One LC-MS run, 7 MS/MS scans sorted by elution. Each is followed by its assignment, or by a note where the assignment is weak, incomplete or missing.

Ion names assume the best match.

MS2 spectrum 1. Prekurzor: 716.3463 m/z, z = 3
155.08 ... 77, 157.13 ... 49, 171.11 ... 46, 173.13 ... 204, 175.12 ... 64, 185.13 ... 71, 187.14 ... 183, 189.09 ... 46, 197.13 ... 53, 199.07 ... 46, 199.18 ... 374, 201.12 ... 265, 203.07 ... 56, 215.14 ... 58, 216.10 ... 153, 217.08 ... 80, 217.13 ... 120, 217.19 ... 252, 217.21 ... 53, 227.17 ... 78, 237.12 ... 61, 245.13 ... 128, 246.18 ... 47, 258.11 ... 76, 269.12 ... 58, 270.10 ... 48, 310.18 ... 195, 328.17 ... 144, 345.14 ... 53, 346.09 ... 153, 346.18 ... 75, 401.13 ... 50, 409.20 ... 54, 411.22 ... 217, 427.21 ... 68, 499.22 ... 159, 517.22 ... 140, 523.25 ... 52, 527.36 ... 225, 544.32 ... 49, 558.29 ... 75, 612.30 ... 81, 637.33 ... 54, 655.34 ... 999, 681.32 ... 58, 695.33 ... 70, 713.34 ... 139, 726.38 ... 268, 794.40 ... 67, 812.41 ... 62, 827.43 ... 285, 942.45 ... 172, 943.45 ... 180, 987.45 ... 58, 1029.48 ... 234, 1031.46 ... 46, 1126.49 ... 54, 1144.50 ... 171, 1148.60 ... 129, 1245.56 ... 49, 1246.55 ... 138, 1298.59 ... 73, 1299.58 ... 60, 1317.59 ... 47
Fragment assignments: no ion series assigned
First choice: no reliable match

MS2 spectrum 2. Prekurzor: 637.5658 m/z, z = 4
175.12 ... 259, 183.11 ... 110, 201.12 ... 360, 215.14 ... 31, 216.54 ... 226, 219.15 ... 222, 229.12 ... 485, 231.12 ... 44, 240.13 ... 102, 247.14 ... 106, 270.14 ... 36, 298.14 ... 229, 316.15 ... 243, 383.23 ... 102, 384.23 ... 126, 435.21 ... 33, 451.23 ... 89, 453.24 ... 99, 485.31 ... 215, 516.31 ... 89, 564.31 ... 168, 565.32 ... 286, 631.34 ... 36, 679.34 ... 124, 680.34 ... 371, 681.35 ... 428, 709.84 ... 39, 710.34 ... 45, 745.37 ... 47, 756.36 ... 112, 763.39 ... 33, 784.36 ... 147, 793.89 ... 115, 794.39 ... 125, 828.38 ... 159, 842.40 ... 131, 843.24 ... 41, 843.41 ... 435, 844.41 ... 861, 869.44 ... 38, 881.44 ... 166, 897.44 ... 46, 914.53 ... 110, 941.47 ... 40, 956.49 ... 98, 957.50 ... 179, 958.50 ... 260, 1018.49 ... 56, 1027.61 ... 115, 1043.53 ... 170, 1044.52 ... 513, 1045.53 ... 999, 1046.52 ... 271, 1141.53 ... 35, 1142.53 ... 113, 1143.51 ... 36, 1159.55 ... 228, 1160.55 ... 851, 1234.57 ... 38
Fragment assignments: no ion series assigned
First choice: unidentified

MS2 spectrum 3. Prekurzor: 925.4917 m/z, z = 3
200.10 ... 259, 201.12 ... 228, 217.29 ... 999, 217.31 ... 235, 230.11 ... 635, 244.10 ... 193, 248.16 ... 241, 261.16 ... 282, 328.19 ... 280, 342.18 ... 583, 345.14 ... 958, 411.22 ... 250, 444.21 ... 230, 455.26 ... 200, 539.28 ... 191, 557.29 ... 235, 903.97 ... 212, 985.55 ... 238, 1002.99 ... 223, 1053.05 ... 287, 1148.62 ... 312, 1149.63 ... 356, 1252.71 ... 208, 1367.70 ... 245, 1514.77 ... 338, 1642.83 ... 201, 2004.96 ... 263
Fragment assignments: no ion series assigned
First choice: unassigned

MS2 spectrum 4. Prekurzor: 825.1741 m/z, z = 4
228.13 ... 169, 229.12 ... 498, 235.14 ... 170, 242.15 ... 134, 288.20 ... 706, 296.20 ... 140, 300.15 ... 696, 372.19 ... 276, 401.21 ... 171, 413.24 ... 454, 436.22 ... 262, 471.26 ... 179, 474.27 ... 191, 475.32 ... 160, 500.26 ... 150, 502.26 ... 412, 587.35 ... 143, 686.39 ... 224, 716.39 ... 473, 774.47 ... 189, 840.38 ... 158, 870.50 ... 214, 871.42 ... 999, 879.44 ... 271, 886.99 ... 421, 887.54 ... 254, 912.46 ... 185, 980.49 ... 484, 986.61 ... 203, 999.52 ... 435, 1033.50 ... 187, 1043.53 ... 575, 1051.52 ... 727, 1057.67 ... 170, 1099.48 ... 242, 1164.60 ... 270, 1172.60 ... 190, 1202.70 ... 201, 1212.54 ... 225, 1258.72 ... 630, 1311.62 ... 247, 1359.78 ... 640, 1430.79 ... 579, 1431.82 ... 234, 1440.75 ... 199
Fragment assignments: 288.20 is y2 +LR; 474.27 is y4 +AD; 587.35 is y5 +L; 229.12 is b2 +EV; 413.24 is b4 +IA
First choice: EVIAFPKNGQGADAMLESPSLVAEQQLADLR 60%

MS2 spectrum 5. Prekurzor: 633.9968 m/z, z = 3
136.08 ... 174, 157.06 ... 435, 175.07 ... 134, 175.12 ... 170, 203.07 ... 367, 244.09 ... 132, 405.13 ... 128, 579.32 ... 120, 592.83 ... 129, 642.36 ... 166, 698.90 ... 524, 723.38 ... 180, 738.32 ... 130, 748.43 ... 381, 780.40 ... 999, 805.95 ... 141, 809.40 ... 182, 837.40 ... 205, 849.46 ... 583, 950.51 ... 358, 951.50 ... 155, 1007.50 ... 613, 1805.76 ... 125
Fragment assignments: no ion series assigned
First choice: unassigned

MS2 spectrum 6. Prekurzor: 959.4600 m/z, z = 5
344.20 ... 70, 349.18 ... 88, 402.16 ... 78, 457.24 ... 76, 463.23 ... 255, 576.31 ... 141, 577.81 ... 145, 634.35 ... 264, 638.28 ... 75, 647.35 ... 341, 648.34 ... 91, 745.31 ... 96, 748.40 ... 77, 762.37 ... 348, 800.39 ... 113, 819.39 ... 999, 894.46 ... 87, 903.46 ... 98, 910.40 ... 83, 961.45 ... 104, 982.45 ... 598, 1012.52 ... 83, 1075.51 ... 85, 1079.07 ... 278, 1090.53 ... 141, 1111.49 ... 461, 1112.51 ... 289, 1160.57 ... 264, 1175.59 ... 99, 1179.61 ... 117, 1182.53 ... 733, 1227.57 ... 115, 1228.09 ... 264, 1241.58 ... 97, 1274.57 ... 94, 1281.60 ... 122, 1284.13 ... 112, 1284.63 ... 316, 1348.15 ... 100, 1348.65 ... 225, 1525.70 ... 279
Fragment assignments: no ion series assigned
First choice: no peptide assigned

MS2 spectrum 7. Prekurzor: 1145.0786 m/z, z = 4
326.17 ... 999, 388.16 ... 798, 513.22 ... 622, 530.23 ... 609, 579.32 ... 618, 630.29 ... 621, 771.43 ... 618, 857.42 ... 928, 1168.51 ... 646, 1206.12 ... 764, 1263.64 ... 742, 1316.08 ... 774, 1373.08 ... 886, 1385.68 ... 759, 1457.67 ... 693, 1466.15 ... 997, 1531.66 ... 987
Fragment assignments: no ion series assigned
First choice: no confident match

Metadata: organism=Streptococcus mutans serotype C. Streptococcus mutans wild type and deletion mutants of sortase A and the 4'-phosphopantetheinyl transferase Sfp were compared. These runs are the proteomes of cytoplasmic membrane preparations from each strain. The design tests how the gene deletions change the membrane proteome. Recorded for this sample: material: cytoplasmic membrane; medium: Terleckyj defined medium; genotype: srtA deletion. The enzyme used for digestion was trypsin. Mass spectrometer used: Q Exactive HF.